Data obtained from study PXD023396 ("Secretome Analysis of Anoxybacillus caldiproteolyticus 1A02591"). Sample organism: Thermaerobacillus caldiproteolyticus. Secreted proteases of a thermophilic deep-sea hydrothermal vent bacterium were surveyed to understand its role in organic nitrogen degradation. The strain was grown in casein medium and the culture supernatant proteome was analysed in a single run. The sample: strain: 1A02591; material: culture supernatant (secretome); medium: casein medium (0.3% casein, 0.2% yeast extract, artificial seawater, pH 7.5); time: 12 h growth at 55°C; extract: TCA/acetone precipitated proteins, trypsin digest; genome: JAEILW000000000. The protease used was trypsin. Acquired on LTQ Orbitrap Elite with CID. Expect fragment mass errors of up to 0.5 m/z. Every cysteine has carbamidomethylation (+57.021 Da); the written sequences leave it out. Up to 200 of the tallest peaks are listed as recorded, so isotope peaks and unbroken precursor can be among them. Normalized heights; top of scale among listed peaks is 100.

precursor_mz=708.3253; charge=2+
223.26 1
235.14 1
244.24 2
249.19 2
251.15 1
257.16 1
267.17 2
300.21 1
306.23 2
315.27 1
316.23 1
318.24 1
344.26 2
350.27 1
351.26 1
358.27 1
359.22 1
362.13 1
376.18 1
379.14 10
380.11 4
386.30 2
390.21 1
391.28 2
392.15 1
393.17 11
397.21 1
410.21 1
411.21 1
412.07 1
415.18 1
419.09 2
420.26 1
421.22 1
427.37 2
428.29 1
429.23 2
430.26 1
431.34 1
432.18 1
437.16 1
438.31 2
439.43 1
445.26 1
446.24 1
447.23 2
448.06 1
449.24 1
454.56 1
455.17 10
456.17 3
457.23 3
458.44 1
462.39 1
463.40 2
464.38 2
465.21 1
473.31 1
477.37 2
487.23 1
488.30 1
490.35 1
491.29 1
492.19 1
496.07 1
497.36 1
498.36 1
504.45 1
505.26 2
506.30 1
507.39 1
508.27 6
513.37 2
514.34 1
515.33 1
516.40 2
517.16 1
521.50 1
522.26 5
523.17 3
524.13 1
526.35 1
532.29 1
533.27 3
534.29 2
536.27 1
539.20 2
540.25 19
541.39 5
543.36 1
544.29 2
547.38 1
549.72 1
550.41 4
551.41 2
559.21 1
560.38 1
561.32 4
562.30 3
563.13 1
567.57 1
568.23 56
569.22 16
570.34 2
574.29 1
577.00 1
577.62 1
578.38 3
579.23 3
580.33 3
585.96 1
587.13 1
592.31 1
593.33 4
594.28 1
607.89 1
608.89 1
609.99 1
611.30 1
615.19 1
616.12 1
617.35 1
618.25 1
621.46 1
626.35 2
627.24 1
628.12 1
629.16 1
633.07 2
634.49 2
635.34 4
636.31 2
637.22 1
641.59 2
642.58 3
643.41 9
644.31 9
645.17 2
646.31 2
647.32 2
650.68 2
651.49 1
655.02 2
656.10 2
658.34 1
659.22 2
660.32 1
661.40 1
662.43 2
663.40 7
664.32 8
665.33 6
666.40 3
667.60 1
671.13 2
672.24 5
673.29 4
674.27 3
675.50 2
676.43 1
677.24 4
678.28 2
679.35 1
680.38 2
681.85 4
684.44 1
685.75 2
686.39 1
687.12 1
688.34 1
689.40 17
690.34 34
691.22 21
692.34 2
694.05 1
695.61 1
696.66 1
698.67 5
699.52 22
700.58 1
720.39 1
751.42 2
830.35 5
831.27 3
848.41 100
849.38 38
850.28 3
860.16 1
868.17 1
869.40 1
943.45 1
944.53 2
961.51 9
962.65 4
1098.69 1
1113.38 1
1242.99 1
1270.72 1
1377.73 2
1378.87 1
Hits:
1) GMEHIPGTACSQK, probability 99%
Modified residues: only the fixed ones
Molecular formula: C57H94N18O20S2
Theoretical neutral mass: 1414.6333 Da
Backbone bonds with an ion: 5 of 12
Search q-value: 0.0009
Source protein: Serine aminopeptidase S33 domain-containing protein (HNR31_002161, A0A7V9Z7C0)
Position in protein: 16-28
Measured neutral mass: 1414.636 Da
Order taken from the database: G1-H4, G7-T8, C10-K13
Annotation: b4 (455.17); b4 13C (456.17); y4 (522.26); a5 (540.25); b5 (568.23); b5 13C (569.22); y5 (593.33); y5 13C (594.28); b6 (665.33); b6 13C (666.40); y6-NH3 (677.24); y6-NH3 13C (678.28); precursor-H2O^2+ (699.52); y7 (751.42); y8-H2O (830.35); y8-H2O 13C (831.27); y8 (848.41); y8 13C (849.38); y9 (961.51); y9 13C (962.65)